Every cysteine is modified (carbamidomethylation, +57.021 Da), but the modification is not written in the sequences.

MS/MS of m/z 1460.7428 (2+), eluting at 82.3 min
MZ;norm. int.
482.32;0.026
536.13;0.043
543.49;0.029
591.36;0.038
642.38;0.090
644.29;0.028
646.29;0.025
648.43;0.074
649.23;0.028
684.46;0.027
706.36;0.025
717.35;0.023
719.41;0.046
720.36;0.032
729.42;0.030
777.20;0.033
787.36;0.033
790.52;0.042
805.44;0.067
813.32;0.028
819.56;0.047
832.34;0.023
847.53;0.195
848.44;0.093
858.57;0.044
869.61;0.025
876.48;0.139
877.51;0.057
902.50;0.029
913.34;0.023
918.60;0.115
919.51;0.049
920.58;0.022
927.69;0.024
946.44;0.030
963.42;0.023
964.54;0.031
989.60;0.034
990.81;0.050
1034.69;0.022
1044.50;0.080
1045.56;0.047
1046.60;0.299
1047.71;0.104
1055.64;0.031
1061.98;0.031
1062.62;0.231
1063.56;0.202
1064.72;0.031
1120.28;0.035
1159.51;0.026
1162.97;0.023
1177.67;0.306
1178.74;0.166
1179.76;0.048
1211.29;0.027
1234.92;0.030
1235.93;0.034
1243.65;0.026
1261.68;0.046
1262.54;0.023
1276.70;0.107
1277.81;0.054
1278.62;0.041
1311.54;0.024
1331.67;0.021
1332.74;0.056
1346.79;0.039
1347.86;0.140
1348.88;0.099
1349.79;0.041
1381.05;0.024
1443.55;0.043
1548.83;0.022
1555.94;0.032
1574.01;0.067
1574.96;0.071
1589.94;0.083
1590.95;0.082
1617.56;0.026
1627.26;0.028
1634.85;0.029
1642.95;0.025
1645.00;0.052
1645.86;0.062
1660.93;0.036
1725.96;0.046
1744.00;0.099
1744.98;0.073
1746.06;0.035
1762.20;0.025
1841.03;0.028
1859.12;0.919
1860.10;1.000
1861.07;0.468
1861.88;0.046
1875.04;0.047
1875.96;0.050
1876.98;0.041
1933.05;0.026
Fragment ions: y5 (648.43), y6 +A (719.41), y7 +A (790.52), y8 +G (847.53), y9 +A (918.60), y10 +A (989.60), y11 +G (1046.60), y12 +M (1177.67), y13 +V (1276.70), y14 +A (1347.86), y16 +EI (1589.94), y17 +A (1660.93), y19 +PT (1859.12), y27++ (1346.79), b7 (642.38), b8 +Y (805.44), b9 +A (876.48), b10 +W (1062.62), b11 +P (1159.51), b13 +TA (1331.67), b16 +EIA (1645.00), b18 +VM (1875.04), y17-H2O (1642.95), y19-H2O (1841.03), b8-H2O (787.36), b9-H2O (858.57), b10-H2O (1044.50), b17-H2O (1725.96), b17 or y18-H2O (1744.00), y5 13C (649.23), b9 13C (877.51), y9 13C (919.51), y11 13C (1047.71), y12 13C (1178.74), y13 13C (1277.81), y14 13C (1348.88), y16 13C (1590.95), b16 13C (1645.86), y19 13C (1860.10), b18 13C (1875.96)
Top candidate: DLGADAVYAWPTAEIAVMGAAGAANVIFR
Confidence: 0.99
Molecular formula: C132H202N34O39S; Precursor mass error: +4.2 ppm; Bonds covered: 18 of 28; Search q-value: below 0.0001; Source protein: Methylmalonyl-CoA carboxyltransferase (H641_04588, U1EZ43); Position in protein: 423-451; Stretches of unproven order: D1-L2, G3-V7, E14-I15, N25-R29

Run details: Source organism: Cutibacterium granulosum DSM 20700. The proteins had been digested by trypsin. The spectra come from Orbitrap Fusion Lumos, and fragmentation was by CID. Fragments were measured at unit resolution, so match them within 0.5 m/z.